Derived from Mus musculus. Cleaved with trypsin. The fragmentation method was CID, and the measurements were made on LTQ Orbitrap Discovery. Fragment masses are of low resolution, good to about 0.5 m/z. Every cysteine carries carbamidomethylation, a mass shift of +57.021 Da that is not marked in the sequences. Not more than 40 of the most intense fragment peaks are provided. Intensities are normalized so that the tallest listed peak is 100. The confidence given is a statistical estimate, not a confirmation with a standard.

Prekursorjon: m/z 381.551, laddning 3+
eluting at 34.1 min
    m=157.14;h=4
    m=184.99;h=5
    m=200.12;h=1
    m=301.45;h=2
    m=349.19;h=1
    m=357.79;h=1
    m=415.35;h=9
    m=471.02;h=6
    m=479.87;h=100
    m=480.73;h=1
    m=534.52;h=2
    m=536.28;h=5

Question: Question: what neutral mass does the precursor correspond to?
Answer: Computed: 1141.631 Da. Method: (m/z − 1.00728) × 3.

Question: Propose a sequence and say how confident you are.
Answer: {"ALEDLGRVNR": 0.99}

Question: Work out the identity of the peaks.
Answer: 184.99 (b2), 415.35 (y7++), 479.87 (y8++), 536.28 (y9++)

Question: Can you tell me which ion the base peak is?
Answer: m/z 479.87 corresponds to y8++, i.e. the last 8 residues (EDLGRVNR), charge 2+.

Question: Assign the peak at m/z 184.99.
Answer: That's b2 at m/z 184.99, in other words the first 2 residues (AL), charge 1+.

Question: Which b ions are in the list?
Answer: b2.